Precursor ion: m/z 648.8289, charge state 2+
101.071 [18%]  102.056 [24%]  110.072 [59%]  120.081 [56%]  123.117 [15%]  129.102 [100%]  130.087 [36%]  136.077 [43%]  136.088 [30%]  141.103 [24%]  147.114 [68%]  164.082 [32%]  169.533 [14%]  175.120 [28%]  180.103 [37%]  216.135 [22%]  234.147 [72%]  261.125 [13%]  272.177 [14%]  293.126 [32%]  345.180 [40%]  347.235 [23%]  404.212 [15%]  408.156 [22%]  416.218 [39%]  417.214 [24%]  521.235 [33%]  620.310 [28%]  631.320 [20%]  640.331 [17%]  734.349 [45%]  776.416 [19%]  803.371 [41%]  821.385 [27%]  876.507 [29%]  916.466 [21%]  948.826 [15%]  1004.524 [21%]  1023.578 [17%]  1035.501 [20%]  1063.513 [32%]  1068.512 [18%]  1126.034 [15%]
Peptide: [Delta:H(2)C(2)]-HEDLVNSIESK [fairly confident, 85%]
Precursor mass error: +5.8 ppm; Bond coverage: 9 of 10; Taxon: Saccharomyces cerevisiae; Observed mass: 1295.643 Da; Order not shown by the fragments: I8-E9
Peak annotations:
m/z 102.056: imm(E)
m/z 110.072: imm(H)
m/z 129.102: y1-H2O
m/z 130.087: y1-NH3
m/z 136.088: a1
m/z 147.114: y1
m/z 164.082: b1
m/z 216.135: y2-H2O
m/z 234.147: y2
m/z 293.126: b2
m/z 345.180: y3-H2O
m/z 408.156: b3
m/z 521.235: b4
m/z 620.310: b5
m/z 734.349: b6
m/z 776.416: y7
m/z 803.371: b7-H2O
m/z 821.385: b7
m/z 916.466: b8-H2O
m/z 1004.524: y9
m/z 1063.513: b9

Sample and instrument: Sample origin: Saccharomyces cerevisiae. The sample: material: mitochondria; genotype: wild type; method: Orbitrap Exploris 480, DDA positive mode. Enzyme used for proteolysis: trypsin. The spectra were recorded with HCD fragmentation.